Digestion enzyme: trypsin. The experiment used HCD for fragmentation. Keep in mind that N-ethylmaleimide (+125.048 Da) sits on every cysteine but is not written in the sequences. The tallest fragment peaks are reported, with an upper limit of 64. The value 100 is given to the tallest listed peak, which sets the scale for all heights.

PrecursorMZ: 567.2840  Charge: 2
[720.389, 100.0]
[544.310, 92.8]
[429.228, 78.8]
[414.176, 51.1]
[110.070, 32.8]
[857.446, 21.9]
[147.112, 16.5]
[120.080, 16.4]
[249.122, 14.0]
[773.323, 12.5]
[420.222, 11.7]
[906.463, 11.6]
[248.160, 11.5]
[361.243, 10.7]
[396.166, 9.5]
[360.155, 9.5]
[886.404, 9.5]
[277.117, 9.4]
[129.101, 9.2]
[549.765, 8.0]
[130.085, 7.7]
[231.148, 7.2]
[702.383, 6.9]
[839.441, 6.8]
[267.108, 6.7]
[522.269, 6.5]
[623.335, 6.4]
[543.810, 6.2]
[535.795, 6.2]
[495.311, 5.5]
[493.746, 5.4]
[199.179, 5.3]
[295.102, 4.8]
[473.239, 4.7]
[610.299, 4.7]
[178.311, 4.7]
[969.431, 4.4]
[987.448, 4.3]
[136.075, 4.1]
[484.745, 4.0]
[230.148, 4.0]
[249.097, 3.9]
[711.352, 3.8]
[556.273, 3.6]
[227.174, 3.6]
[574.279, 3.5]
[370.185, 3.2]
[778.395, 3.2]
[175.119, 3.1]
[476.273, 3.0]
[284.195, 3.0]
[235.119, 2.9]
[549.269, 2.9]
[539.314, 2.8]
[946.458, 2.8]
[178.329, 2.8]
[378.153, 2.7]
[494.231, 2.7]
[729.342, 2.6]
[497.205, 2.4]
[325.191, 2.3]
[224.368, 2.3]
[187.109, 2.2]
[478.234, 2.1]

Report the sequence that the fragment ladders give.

Precursor record: m/z 567.2840 | charge 2+ | neutral mass 1132.553 Da.

y ions, from the C-terminus, starting at water plus a proton (19.018):
y1 147.112: +128.094 = K
y2 248.160: +101.048 = T
y3 361.243: +113.083 = L/I
y4 476.273: +115.030 = D
y5 623.335: +147.062 = F
y6 720.389: +97.054 = P
y7 857.446: +137.057 = H
Final y -> MH+: 276.11 = tentatively E + F, order unknown

b series, read from the N-terminus, starting from a proton (1.007):
b2 277.117: +276.110 = tentatively E + F, order unknown
b3 414.176: +137.059 = H
b(n) 773.323: +359.147 = an unread stretch
b(n) 886.404: +113.081 = L/I
b(n) 987.448: +101.044 = T
Mass difference, last b ion to MH+ minus H2O: 128.10 = K

Putting the steps together: <276.110>HPFDLTK. This is not a full sequence. Leu and Ile weigh the same, so both are written L.

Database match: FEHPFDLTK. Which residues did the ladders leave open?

- FE: calculated 276.111, observed 276.110
Calculated mass 1132.555 Da; observed 1132.553 Da.

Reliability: confident, 99%
What each peak is:
mz,ion
147.11,y1
248.16,y2
361.24,y3
476.27,y4
623.34,y5
720.39,y6
857.45,y7
429.23,y7(2+)
493.75,y8(2+)
277.12,b2
414.18,b3
773.32,b6
886.40,b7
987.45,b8
494.23,b8(2+)
129.10,y1-H2O
130.09,y1-NH3
230.15,y2-H2O
702.38,y6-H2O
839.44,y7-H2O
420.22,y7-H2O(2+)
484.75,y8-H2O(2+)
396.17,b3-H2O
249.12,a2
235.12,internal HP
249.10,internal EH-H2O
267.11,internal EH
360.16,internal PFD
473.24,internal PFDL
110.07,imm H
120.08,imm F